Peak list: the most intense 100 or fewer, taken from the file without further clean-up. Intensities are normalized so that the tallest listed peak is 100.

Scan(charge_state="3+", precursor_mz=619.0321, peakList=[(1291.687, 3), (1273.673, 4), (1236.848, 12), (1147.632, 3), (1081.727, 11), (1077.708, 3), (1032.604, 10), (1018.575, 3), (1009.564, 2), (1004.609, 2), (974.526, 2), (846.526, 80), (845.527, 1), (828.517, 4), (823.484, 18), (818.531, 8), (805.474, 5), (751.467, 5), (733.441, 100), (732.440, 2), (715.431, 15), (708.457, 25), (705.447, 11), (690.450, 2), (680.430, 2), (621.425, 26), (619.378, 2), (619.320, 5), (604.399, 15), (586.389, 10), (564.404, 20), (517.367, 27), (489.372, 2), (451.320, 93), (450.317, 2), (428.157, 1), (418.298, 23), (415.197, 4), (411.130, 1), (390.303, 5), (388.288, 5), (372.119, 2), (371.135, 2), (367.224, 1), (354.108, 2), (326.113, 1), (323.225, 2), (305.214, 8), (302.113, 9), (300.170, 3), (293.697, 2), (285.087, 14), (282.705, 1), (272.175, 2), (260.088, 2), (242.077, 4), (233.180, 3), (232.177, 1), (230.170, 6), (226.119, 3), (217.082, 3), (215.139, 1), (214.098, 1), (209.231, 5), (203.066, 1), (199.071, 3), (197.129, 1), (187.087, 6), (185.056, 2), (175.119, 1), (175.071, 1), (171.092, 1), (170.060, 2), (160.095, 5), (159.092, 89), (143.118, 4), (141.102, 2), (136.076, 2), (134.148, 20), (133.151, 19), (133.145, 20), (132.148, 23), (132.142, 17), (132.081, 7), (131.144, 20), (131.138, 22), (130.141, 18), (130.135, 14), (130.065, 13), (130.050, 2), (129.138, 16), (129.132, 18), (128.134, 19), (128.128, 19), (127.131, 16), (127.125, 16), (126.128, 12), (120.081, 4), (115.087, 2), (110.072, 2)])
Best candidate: (+304.21)-LVSELWDSGIK(+304.21) (prob. 99%)
Modified residues: a TMTpro tag on the N-terminus and a TMTpro tag on K11
Formula: C73[13C]14H141N15[15N]4O24
Monoisotopic mass: 1854.0748 Da
Precursor error: -0.2 ppm
Bonds covered: 10 of 10
Observed mass: 1854.074 Da
Residues the ladder does not order: none
Peak labels:
mz,ion
126.128,tag reporter
127.125,tag reporter
127.131,tag reporter
128.128,tag reporter
128.134,tag reporter
129.132,tag reporter
129.138,tag reporter
130.135,tag reporter
130.141,tag reporter
131.138,tag reporter
131.144,tag reporter
132.142,tag reporter
132.148,tag reporter
133.145,tag reporter
133.151,tag reporter
134.148,tag reporter
159.092,immonium W
160.095,immonium W 13C
175.071,int(DS-CO)
185.056,int(DS-H2O)
199.071,int(SE-H2O)
203.066,int(DS)
217.082,int(SE)
242.077,int(DSG-H2O)
260.088,int(DSG)
272.175,int(LW-CO)
282.705,y2(2+)
300.170,int(LW)
302.113,int(WD)
305.214,intact tag
390.303,a1
415.197,int(LWD)
418.298,b1
451.320,y1
489.372,a2
517.367,b2
564.404,y2
586.389,b3-H2O
604.399,b3
621.425,y3
690.450,y4-H2O
705.447,a4
708.457,y4
715.431,b4-H2O
733.441,b4
805.474,y5-H2O
818.531,a5
823.484,y5
828.517,b5-H2O
846.526,b5
1004.609,a6
1009.564,y6
1032.604,b6
1147.632,b7
1273.673,b9-H2O
1291.687,b9

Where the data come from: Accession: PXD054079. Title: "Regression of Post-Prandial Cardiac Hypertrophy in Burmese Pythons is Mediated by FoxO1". The material is from Python bivittatus. Recorded for this sample: material: heart ventricle tissue; mixed: pooled feeding timepoints (TMT multiplex). enzyme=trypsin. Acquisition instrument: Q Exactive HF-X. Charge deconvolution was applied to those fragments whose charge was readable.